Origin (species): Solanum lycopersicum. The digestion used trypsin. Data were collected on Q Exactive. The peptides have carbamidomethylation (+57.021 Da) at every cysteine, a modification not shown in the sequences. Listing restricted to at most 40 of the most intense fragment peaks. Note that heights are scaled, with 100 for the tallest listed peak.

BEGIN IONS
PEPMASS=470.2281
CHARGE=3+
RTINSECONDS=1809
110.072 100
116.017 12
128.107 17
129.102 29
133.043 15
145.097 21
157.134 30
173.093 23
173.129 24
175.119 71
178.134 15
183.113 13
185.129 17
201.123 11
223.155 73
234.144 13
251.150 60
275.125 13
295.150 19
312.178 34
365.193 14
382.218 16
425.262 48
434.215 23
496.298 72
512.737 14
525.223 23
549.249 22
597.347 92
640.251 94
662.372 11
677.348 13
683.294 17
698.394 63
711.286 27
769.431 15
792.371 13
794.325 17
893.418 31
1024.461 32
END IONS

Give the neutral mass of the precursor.
1407.662 Da, obtained as 3 × (m/z − 1.00728).

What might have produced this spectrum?
  HIGGCDATTALHR: 99%

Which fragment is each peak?
175.119 (y1+) | 312.178 (y2+) | 425.262 (y3+) | 496.298 (y4+) | 597.347 (y5+) | 698.394 (y6+) | 769.431 (y7+) | 251.150 (b2+) | 365.193 (b4+) | 525.223 (b5+) | 640.251 (b6+) | 711.286 (b7+) | 295.150 (y2-NH3+) | 434.215 (y8-NH3++) | 794.325 (b8-H2O+) | 223.155 (a2+) | 683.294 (a7+) | 145.097 (int(AT-CO)) | 157.134 (int(AL-CO)) | 173.093 (int(AT)) | 185.129 (int(AL)) | 110.072 (immonium H) | 133.043 (immonium C(cam))
Likely also present: VTAIMTDKGEESK/3 at m/z 470.24, with 201.123 (b2+) | 234.144 (y2+) | 549.249 (y5+) | 677.348 (y6+) | 792.371 (y7+) | 893.418 (y8+) | 1024.461 (y9+)